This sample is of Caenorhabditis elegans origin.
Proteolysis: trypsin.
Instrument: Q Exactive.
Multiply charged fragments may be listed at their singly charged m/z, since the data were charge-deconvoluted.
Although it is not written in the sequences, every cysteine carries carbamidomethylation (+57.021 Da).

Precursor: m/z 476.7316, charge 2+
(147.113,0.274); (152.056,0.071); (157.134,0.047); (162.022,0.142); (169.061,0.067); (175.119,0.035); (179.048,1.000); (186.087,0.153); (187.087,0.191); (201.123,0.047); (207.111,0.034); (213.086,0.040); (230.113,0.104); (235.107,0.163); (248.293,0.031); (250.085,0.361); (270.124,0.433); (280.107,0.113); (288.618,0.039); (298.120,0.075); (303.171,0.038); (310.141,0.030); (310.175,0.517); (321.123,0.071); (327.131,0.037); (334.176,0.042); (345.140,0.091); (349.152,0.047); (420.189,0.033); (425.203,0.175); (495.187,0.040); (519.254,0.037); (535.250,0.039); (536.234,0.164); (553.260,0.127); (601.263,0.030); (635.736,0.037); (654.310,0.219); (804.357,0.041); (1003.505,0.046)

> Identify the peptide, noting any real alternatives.
GQYAVIAAC
Probability: 0.99
Alternative assignments: n/a

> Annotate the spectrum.
169.061	b2-NH3
179.048	y1
186.087	b2
250.085	y2
321.123	y3
334.176	internal YAV
349.152	b3
420.189	b4
519.254	b5

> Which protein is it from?
Probable 3-ketoacyl-CoA thiolase (hadb-1, P34255), residues 424 to 432.

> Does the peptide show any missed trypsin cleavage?
No missed cleavages.

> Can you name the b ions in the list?
b2, b3, b4 and b5.